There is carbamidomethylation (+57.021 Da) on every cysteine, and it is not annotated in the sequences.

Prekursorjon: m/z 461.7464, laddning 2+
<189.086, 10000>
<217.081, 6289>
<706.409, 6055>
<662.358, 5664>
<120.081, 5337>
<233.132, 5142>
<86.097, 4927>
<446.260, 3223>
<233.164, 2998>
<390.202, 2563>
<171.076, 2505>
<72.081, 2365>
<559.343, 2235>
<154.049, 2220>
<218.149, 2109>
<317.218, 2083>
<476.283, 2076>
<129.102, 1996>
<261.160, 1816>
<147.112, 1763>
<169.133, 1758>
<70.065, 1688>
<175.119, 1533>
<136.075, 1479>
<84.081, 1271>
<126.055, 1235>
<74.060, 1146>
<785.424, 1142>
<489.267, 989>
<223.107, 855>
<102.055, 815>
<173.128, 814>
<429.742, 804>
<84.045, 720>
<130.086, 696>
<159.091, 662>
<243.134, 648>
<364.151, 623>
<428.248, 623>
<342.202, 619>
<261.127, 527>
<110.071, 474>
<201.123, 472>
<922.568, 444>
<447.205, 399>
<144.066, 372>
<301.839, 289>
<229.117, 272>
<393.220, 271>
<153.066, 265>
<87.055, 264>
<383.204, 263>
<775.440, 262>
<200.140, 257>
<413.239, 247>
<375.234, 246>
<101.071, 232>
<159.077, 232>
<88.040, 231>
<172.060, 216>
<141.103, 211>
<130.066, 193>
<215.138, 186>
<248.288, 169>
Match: SEFIEVAK
Probability correct: 99%
Modifications: none
Calculated mass: 921.4807 Da
Mass error: -2.7 ppm
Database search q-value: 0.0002
Protein: Gfd2/YDR514C-like C-terminal domain-containing protein (SMACR_00163, A0A8S8ZIT2)
Organism: Sordaria macrospora
Measured neutral mass: 921.478 Da
Identified fragments:
m/z 72.081: imm. V
m/z 84.045: imm. E-H2O
m/z 84.081: imm. K-NH3
m/z 86.097: imm. L/I
m/z 102.055: imm. E
m/z 120.081: imm. F
m/z 129.102: y1-H2O
m/z 130.086: y1-NH3
m/z 147.112: y1
m/z 189.086: a2
m/z 200.140: y2-H2O
m/z 201.123: y2-NH3
m/z 215.138: internal IE-CO
m/z 217.081: b2
m/z 218.149: y2
m/z 229.117: internal EV
m/z 233.164: internal FI-CO
m/z 243.134: internal IE
m/z 261.160: internal FI
m/z 317.218: y3
m/z 342.202: internal IEV
m/z 364.151: b3
m/z 390.202: internal EFI
m/z 413.239: internal IEVA
m/z 428.248: y4-H2O
m/z 446.260: y4
m/z 489.267: internal FIEV
m/z 559.343: y5
m/z 706.409: y6

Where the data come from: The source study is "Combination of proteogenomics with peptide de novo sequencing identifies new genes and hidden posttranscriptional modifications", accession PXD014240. Sample: Sordaria macrospora. Recorded for this sample: strain: R19027 (wild type); genotype: wild type; genome: PRJNA391581; material: mycelium; time: 7 days; medium: BMM liquid medium; method: trypsin digestion, pH 8. The peptides come from proteins digested with trypsin.